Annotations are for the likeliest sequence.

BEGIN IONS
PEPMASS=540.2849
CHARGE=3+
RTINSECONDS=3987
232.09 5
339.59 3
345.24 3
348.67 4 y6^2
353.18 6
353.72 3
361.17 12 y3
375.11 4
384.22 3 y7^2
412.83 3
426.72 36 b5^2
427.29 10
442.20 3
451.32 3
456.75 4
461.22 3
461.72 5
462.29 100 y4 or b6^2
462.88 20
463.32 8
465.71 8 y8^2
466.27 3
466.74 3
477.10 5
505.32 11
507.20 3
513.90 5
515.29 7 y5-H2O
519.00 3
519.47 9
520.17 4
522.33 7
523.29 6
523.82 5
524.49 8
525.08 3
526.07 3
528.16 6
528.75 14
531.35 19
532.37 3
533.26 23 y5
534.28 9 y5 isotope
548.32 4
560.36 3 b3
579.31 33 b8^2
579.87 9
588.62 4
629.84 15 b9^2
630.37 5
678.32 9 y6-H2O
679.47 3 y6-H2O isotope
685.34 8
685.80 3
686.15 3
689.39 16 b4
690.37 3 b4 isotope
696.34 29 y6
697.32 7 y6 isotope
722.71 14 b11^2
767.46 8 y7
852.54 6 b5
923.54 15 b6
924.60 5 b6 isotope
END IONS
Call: (tmtpro)-AALEYAYATEGR
Match probability: 99%
Modified residues: a TMTpro tag on the N-terminus; Formula: C66[13C]7H112N16[15N]2O23; Calculated monoisotopic mass: 1617.8323 Da; Precursor mass error: +0.3 ppm; Share of listed intensity explained: 61%; Bond coverage: 8 of 11; From protein: Adenylyl cyclase class-3 (KY5_3165c, A0A291Q9N2); Location: 385-396

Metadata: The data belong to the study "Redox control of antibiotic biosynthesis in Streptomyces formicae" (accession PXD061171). This one is from Streptomyces formicae. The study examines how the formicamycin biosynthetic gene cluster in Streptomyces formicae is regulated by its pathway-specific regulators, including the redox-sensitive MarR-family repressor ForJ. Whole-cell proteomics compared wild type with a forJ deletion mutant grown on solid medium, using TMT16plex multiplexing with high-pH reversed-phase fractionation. The sample: material: whole-cell biomass; medium: SFM agar; time: 5 days growth. Digestion of the proteins employed trypsin. The fragmentation method was CID, and the measurements were made on Orbitrap Eclipse. Low-resolution MS/MS; allow 0.5 m/z on fragment masses.